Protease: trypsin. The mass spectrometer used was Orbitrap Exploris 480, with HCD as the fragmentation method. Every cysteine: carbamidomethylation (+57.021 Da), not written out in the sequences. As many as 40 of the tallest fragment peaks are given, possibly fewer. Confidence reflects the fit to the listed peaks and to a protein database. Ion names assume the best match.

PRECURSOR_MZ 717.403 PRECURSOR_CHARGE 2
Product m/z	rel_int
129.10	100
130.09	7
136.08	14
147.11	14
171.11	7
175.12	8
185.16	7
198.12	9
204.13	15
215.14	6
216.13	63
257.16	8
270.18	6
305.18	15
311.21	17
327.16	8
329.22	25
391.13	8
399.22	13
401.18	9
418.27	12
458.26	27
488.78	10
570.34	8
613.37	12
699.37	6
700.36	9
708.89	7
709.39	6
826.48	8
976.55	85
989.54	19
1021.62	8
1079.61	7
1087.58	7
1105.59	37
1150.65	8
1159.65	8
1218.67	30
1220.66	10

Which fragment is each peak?
| m/z | ion |
|---|---|
| 147.11 | y1 +K |
| 204.13 | y2 +G |
| 305.18 | y3 +T |
| 418.27 | y4 +L |
| 976.55 | y9 |
| 488.78 | y9++ |
| 1105.59 | y10 +E |
| 1218.67 | y11 +I |
| 216.13 | b2 +SK |
| 329.22 | b3 +I |
| 458.26 | b4 +E |
| 129.10 | y1-H2O |
| 130.09 | y1-NH3 |
| 1087.58 | y10-H2O |
| 198.12 | b2-H2O |
| 311.21 | b3-H2O |
| 708.89 | precursor-NH3++ |
| 215.14 | internal LT |

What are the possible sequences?
SKIEPFNSILTGK (prob. 99%)
Apparently also in the isolation window: EM[+15.9949]GIYNVGGPGVVK/2 at m/z 718.37, with y7 613.37, y9 826.48, y10 989.54, y12 1159.65